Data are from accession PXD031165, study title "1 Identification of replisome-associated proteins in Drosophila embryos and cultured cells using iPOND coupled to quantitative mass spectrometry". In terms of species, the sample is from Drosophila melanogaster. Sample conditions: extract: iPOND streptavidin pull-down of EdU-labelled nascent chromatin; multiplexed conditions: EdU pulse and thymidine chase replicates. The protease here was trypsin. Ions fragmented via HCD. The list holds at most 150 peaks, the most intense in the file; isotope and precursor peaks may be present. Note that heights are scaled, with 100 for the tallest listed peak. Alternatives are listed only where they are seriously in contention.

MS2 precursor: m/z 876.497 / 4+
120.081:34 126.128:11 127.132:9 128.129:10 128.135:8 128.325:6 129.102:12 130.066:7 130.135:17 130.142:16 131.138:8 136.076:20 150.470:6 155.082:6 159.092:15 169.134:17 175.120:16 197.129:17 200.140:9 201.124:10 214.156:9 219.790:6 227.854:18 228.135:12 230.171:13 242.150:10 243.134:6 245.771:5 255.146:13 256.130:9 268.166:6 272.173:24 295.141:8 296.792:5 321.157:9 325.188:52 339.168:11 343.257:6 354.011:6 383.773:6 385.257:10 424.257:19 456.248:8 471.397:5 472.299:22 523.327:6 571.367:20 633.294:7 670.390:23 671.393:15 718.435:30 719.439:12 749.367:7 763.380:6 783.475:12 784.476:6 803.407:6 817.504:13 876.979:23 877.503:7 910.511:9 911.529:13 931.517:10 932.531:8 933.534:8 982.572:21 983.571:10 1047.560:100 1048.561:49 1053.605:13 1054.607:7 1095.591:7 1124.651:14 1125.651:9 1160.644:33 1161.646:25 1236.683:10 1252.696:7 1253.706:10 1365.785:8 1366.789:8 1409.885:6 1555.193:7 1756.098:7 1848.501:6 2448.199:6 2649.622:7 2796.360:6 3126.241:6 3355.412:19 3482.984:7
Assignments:
y1	175.120
y2	272.173
y3	385.257
y6	670.390
y7	783.475
y8	911.529
y9	982.572
y10	1053.605
y11	1124.651
y12	1252.696
y13	1365.785
b1	343.257
b2	472.299
b3	571.367
b4	718.435
b5	817.504
b7	1047.560
b8	1160.644
y2-NH3	255.146
PG internal	155.082
PV-CO internal	169.134
PV internal	197.129
VQ-CO internal	200.140
TV internal	201.124
LQ-CO internal	214.156
VQ internal	228.135
LQ internal	242.150
EI internal	243.134
PGT internal	256.130
PVQ internal	325.188
PVQV internal	424.257
PGTTV internal	456.248
PVQVV internal	523.327
imm. F	120.081
whole tag	230.171
reporter ion	126.128
reporter ion	127.132
reporter ion	128.129
reporter ion	128.135
reporter ion	130.135
reporter ion	130.142
reporter ion	131.138
y6 M+1	671.393
b4 M+1	719.439
y7 M+1	784.476
y9 M+1	983.571
b7 M+1	1048.561
y10 M+1	1054.607
y11 M+1	1125.651
b8 M+1	1161.646
y12 M+1	1253.706
y13 M+1	1366.789
First choice: [+229.1629]-IEVFVDDIPVQVVPGTTVLQAAAQIGVEIPR [almost certain, 99%]
Elemental formula: C157[13C]4H265N38[15N]O47
Calculated monoisotopic mass: 3501.9650 Da
Observed mass: 3501.959 Da
Residues the ladder does not order: P9-V18, G26-E28